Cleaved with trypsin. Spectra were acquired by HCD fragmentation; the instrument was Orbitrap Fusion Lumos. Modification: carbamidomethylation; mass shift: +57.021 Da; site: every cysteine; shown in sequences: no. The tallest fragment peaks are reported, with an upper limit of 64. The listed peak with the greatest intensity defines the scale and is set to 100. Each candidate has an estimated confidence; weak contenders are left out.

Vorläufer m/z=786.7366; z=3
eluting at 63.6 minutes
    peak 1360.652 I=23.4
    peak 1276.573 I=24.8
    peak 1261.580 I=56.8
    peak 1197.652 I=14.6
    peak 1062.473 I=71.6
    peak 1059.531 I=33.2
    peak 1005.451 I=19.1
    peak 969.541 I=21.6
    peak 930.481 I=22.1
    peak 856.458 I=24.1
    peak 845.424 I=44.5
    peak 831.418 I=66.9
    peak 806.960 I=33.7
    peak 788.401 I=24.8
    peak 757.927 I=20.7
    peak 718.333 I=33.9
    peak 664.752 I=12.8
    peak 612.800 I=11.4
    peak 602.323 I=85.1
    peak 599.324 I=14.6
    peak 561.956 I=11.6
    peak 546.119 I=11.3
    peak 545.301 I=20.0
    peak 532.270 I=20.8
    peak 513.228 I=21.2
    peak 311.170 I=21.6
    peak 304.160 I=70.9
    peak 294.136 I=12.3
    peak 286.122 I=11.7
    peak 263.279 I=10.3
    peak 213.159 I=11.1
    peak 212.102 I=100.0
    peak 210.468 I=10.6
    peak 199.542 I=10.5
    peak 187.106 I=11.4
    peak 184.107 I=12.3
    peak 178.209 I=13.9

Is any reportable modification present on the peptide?
No.

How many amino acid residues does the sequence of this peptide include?
Its length is 22 residues.

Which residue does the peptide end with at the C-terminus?
It is arginine (R).

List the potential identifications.
LDLKPGMTLLDVGCGWGGALER 99%

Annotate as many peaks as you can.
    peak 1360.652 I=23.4 [?]
    peak 1276.573 I=24.8 [y12]
    peak 1261.580 I=56.8 [?]
    peak 1197.652 I=14.6 [b11]
    peak 1062.473 I=71.6 [y10]
    peak 1059.531 I=33.2 [?]
    peak 1005.451 I=19.1 [y9]
    peak 969.541 I=21.6 [b9]
    peak 930.481 I=22.1 [?]
    peak 856.458 I=24.1 [b8]
    peak 845.424 I=44.5 [y8]
    peak 831.418 I=66.9 [?]
    peak 806.960 I=33.7 [?]
    peak 788.401 I=24.8 [y7]
    peak 757.927 I=20.7 [?]
    peak 718.333 I=33.9 [?]
    peak 664.752 I=12.8 [?]
    peak 612.800 I=11.4 [?]
    peak 602.323 I=85.1 [y6]
    peak 599.324 I=14.6 [b11++]
    peak 561.956 I=11.6 [?]
    peak 546.119 I=11.3 [?]
    peak 545.301 I=20.0 [y5]
    peak 532.270 I=20.8 [?]
    peak 513.228 I=21.2 [?]
    peak 311.170 I=21.6 [?]
    peak 304.160 I=70.9 [y2]
    peak 294.136 I=12.3 [?]
    peak 286.122 I=11.7 [internal PGM]
    peak 263.279 I=10.3 [?]
    peak 213.159 I=11.1 [?]
    peak 212.102 I=100.0 [?]
    peak 210.468 I=10.6 [?]
    peak 199.542 I=10.5 [?]
    peak 187.106 I=11.4 [?]
    peak 184.107 I=12.3 [?]
    peak 178.209 I=13.9 [?]